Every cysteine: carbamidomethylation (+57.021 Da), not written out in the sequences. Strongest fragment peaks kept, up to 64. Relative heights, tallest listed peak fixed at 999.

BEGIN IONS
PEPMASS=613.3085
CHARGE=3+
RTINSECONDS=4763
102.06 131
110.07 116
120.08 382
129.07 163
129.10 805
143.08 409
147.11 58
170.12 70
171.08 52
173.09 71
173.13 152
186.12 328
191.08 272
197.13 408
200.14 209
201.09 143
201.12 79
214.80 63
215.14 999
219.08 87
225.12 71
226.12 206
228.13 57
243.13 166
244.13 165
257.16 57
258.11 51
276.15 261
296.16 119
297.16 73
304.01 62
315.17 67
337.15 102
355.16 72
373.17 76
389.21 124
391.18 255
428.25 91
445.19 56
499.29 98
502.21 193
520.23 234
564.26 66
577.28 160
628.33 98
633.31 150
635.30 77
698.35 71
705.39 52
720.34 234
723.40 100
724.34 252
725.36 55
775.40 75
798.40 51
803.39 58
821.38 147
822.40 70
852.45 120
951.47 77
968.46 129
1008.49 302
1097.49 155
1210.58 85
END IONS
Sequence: EIAEGKIEFTSIEDKE (prob. 0.99)
Modified residues: none
Intensity explained: 54%
Cleavages seen: 11 of 15
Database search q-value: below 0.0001
Protein: DNA-directed RNA polymerase subunit omega (rpoZ, A0AAI8QG58)
Species: Helicobacter cinaedi
Residues the ladder does not order: E1-I2, A3-E4, G5-K6, K15-E16
Peaks accounted for: 102.06 [a1]; 120.08 [Imm-F]; 173.09 [int(AE-28)]; 173.13 [int(SI-28)]; 186.12 [int(GK)]; 201.09 [int(AE)]; 201.12 [int(SI)]; 215.14 [a2]; 225.12 [b2-18]; 243.13 [b2]; 244.13 [int(DK)]; 276.15 [y2]; 296.16 [b3-18]; 297.16 [int(EGK-18)]; 315.17 [int(EGK)]; 373.17 [y3-18]; 391.18 [y3]; 428.25 [int(EGKI)]; 445.19 [int(SIED)]; 502.21 [y4-18]; 520.23 [y4]; 628.33 [b6]; 633.31 [y5]; 698.35 [y12^2+]; 720.34 [y6]; 723.40 [b7-18]; 798.40 [y14^2+]; 803.39 [y7-18]; 821.38 [y7]; 852.45 [b8-18]; 968.46 [y8]; 1097.49 [y9]; 1210.58 [y10]

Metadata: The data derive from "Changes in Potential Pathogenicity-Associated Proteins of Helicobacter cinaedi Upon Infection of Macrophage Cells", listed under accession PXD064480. Sample from Helicobacter cinaedi CCUG 18818 = ATCC BAA-847. Conditions of this sample: strain: ATCC BAA-847. The digesting enzyme was trypsin. Data acquired on Q Exactive HF.